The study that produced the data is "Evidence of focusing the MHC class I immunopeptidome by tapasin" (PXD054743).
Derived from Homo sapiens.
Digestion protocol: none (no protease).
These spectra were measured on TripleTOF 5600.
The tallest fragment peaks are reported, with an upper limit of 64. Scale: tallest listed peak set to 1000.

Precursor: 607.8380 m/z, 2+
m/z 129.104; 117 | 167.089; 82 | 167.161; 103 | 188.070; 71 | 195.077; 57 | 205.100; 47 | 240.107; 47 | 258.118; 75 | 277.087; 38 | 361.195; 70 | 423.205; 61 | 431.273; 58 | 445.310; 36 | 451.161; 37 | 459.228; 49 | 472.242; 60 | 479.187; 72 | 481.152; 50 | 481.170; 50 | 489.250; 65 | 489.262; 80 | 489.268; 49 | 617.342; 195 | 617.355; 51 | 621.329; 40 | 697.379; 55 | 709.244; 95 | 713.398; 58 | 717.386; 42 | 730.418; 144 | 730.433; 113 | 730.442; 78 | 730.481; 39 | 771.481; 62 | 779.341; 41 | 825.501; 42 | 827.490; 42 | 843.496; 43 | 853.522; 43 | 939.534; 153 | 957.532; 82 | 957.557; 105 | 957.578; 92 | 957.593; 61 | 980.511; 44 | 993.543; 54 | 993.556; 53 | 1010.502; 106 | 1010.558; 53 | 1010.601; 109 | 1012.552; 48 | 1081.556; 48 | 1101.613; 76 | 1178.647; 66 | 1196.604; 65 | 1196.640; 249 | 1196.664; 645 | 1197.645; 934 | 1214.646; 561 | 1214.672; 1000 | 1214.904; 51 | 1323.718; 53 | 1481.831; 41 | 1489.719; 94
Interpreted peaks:
- 205.100: y1
- 361.195: y2
- 489.262: y3
- 617.355: y4
- 713.398: y5-17
- 730.433: y5
- 957.557: y7
- 993.543: b8-17
- 1010.558: b8
First choice: QENLLKQRW (fairly high)
Modifications: none | Error: +3.9 ppm | Explained intensity: 9% | Cleavages seen: 6 of 8 | Protein match: Trichoplein keratin filament-binding protein (TCHP, Q9BT92) | Residues: 241-249 | Protein's organism: Homo sapiens | Observed mass: 1213.661 Da